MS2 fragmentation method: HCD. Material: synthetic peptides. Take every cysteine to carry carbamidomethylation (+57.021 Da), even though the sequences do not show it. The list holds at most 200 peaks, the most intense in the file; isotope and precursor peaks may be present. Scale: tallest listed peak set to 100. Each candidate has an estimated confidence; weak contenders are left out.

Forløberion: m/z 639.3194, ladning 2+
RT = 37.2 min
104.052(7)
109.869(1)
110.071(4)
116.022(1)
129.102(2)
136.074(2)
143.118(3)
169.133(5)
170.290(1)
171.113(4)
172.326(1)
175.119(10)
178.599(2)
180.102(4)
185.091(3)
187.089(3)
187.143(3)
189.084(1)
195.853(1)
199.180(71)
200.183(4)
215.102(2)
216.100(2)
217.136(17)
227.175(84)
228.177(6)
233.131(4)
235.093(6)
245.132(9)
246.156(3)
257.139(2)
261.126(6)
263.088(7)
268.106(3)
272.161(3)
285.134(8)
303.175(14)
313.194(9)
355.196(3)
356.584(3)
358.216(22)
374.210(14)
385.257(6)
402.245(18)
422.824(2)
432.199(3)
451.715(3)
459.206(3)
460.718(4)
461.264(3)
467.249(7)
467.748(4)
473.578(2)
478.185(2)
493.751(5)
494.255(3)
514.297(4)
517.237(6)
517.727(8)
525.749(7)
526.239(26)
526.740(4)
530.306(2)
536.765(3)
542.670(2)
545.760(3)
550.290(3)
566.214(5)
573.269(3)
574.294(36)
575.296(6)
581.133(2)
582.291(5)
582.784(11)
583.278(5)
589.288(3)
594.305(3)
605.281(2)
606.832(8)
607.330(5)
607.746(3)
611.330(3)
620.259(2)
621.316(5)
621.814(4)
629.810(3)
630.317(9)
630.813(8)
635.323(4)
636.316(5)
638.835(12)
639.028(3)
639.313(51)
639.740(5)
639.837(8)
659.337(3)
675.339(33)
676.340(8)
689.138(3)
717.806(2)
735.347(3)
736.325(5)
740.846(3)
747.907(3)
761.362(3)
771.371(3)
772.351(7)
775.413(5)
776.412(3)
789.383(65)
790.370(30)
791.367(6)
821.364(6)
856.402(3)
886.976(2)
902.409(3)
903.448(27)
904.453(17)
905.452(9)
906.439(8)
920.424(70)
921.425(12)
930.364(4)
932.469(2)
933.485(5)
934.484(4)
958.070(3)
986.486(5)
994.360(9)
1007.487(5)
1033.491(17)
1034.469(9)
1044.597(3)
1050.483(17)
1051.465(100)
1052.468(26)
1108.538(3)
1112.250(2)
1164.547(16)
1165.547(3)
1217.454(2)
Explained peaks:
y1 175.12
y2 246.16
y3 303.18
y4 402.25
y6 574.29
y7 675.34
y8 789.38
y9 920.42
y9 2+ 460.72
y10 1051.47
y10 2+ 526.24
y11 1164.55
b2 227.18
b3 358.22
b7 761.36
y8-H2O 771.37
y8-NH3 772.35
y9-H2O 902.41
y9-H2O 2+ 451.72
y10-NH3 2+ 517.73
a2 199.18
p-H2O 2+ 630.32
int. DV 215.10
int. NT 216.10
int. LM-CO 217.14
int. MM-CO 235.09
int. LM 245.13
int. MM 263.09
Imm-M 104.05
a2 isotope 200.18
b2 isotope 228.18
y10 2+ isotope 526.74
y6 isotope 575.30
y7 isotope 676.34
y9 isotope 921.43
y10 isotope 1052.47
y11 isotope 1165.55
Rank 1: ILMMNTGDVGAR (near certain)
Modified residues: none
Bonds covered: 11 of 11
Measured neutral mass: 1276.624 Da